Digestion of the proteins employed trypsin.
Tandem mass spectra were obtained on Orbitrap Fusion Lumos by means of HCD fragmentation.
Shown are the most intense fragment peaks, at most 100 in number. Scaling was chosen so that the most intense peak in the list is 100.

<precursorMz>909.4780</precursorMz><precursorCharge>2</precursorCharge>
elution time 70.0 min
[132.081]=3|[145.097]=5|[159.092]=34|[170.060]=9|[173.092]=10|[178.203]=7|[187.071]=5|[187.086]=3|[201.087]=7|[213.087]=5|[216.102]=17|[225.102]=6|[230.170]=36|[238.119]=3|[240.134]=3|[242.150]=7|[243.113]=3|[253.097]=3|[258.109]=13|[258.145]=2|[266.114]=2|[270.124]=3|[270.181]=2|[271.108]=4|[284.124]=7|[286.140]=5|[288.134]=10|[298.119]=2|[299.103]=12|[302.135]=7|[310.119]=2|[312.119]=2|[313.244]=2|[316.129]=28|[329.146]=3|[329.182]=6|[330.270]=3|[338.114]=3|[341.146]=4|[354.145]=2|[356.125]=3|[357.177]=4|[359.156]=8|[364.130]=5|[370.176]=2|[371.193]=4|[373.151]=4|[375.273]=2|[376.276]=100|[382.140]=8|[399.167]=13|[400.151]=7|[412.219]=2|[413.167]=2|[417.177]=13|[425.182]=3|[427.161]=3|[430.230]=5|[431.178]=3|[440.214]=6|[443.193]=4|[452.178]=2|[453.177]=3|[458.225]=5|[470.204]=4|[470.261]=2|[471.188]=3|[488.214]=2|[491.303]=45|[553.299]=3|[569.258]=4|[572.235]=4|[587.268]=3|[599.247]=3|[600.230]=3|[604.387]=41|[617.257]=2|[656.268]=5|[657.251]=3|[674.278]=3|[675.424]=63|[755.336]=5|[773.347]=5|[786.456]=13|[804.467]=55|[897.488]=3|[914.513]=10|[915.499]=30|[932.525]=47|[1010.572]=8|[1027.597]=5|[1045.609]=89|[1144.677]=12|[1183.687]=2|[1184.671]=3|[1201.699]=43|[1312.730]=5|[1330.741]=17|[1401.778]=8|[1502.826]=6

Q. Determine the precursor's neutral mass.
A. The value is 1816.941 Da, the product of (m/z − 1.00728) and 2.

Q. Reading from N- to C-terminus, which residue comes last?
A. K, that is, lysine.

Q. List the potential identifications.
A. WETAEGVLQEALDK(+229.16)
Probability correct: 99%
Next best: none close

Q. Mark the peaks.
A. 376.276: y1; 1045.609: y7; 675.424: y4; 804.467: y5; 932.525: y6; 491.303: y2; 1201.699: y9; 604.387: y3; 230.170: whole tag; 159.092: W immonium; 915.499: y6-17; 316.129: b2; 1330.741: y10; 258.109: internal QE; 417.177: b3; 399.167: b3-18; 786.456: y5-18; 1144.677: y8; 914.513: y6-18; 288.134: a2; 173.092: internal TA; 1401.778: y11; 359.156: internal TAEG; 302.135: internal ETA; 242.150: internal LQ; 201.087: internal AE; 284.124: internal ETA-18; 1502.826: y12; 145.097: internal TA-28; 187.071: internal EG; 286.140: internal EGV; 773.347: b7; 656.268: b6-18; 755.336: b7-18; 1312.730: y10-18; 1027.597: y7-18; 470.204: b4-18; 371.193: internal LQE; 357.177: internal AEGV; 329.146: internal QEA; 599.247: b5-18; 1184.671: y9-17; 674.278: b6; 431.178: internal ETAE; 488.214: b4; 298.119: b2-18; 617.257: b5; 1183.687: y9-18; 470.261: internal VLQE; 270.181: internal GVL

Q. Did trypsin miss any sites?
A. Missed cleavages: none.

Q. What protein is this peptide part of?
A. Coatomer subunit epsilon (Cope, O89079), residues 232 to 245.

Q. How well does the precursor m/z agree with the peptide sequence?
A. Error +0.3 ppm vs. calculated m/z 909.4778.